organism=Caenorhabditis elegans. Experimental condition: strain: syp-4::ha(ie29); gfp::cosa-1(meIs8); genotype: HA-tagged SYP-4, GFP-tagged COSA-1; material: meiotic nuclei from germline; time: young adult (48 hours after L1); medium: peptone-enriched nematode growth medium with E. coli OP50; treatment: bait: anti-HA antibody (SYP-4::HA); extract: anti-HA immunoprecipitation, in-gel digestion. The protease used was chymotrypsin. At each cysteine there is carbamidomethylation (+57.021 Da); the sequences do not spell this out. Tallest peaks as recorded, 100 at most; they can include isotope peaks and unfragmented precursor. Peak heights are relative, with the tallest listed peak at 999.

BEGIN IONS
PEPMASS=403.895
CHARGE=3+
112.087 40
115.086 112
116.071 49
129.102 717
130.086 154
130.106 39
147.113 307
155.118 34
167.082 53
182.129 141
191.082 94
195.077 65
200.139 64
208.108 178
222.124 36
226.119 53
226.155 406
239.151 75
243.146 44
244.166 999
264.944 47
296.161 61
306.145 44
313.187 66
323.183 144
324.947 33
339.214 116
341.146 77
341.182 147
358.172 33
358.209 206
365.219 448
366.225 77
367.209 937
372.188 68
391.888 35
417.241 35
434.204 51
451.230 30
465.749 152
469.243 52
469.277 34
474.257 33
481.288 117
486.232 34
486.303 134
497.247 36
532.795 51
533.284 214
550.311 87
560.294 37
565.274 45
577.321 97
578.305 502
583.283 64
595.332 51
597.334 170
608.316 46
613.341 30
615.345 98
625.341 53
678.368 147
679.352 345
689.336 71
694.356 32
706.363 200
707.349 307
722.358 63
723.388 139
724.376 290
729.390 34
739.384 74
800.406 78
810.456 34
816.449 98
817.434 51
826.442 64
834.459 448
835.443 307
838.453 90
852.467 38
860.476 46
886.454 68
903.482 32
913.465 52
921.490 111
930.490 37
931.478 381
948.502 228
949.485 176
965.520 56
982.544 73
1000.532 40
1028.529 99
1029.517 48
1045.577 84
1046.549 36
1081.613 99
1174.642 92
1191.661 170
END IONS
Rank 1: QVRPNEKNPK, very strong
Calculated mass: 1208.6626 Da
Bonds covered: 9 of 9
Protein match: Synaptonemal complex protein 4 (syp-4, Q9N5K3)
Organism: Caenorhabditis elegans
Measured neutral mass: 1208.663 Da
Annotated peaks: imm. R-NH3 = 112.087; y1-H2O = 129.102; y1-NH3 = 130.086; y1-H2O M+1 = 130.106; y1 = 147.113; a2 = 200.139; y2-H2O = 226.155; internal KN = 243.146; y2 = 244.166; internal PNE = 341.146; y3-NH3 = 341.182; y3 = 358.209; b3-NH3 = 367.209; internal NEK = 372.188; internal PNEK = 469.243; y4-NH3 = 469.277; b4 = 481.288; internal NEKN = 486.232; y4 = 486.303; internal RPNE = 497.247; y9-NH3++ = 532.795; b5-H2O = 577.321; b5-NH3 = 578.305; internal PNEKN = 583.283; b5 = 595.332; y5-H2O = 597.334; y5 = 615.345; b6-H2O = 706.363; b6-NH3 = 707.349; b6 = 724.376; y6 = 729.390; y7 = 826.442; b7-H2O = 834.459; b7-NH3 = 835.443; b7 = 852.467; b8-H2O = 948.502; b8-NH3 = 949.485; y8-NH3 = 965.520; y8 = 982.544; y9 = 1081.613